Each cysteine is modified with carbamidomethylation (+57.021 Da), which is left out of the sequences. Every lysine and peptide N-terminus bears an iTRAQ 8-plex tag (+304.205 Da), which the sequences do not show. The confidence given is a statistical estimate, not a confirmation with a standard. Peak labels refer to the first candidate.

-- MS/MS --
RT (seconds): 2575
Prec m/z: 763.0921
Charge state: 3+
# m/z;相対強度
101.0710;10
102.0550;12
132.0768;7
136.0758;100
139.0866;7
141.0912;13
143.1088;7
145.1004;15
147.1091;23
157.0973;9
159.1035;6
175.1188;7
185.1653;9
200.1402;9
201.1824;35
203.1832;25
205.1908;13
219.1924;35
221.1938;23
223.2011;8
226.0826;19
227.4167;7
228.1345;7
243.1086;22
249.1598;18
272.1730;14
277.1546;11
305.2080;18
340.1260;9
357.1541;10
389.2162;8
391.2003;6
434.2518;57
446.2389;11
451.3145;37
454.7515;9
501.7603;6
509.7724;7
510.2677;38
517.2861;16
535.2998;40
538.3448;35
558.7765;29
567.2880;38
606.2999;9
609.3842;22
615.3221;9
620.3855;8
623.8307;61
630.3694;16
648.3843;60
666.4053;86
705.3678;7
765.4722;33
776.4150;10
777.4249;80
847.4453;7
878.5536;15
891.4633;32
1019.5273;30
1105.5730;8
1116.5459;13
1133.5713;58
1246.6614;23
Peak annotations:
451.3145,y1 +K
538.3448,y2 +S
609.3842,y3 +A
666.4053,y4 +G
765.4722,y5 +V
878.5536,y6 +L
434.2518,b1 +E
535.2998,b2 +T
648.3843,b3 +L
777.4249,b4 +E
891.4633,b5 +N
1019.5273,b6 +Q
1133.5713,b7 +N
1246.6614,b8 +L
517.2861,b2-H2O
630.3694,b3-H2O
1116.5459,b7-NH3
620.3855,a3
1105.5730,a7
157.0973,internal VG
200.1402,internal NL-CO
228.1345,internal NL
243.1086,internal NQ
249.1598,internal LY-CO
277.1546,internal LY
101.0710,imm Q
102.0550,imm E
136.0758,imm Y
Best hit: ETLENQNLYLVGASK, confident
Mods: only the fixed ones
Chemical formula: C87[13C]14H167N25[15N]2O32
Share of listed intensity explained: 60%
Backbone bonds with an ion: 14 of 14
Precursor neutral mass: 2286.254 Da
Residues whose order the peaks leave open: none

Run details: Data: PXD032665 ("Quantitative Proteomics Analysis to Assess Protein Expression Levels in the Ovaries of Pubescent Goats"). organism=Capra hircus. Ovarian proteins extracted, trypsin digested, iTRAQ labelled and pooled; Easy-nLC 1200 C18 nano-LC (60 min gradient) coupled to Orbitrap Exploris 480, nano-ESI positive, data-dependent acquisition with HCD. Conditions of this sample: strain: Anhui white goat; material: ovary; itraq mix: prepubertal and pubertal ovaries. The protease used was trypsin.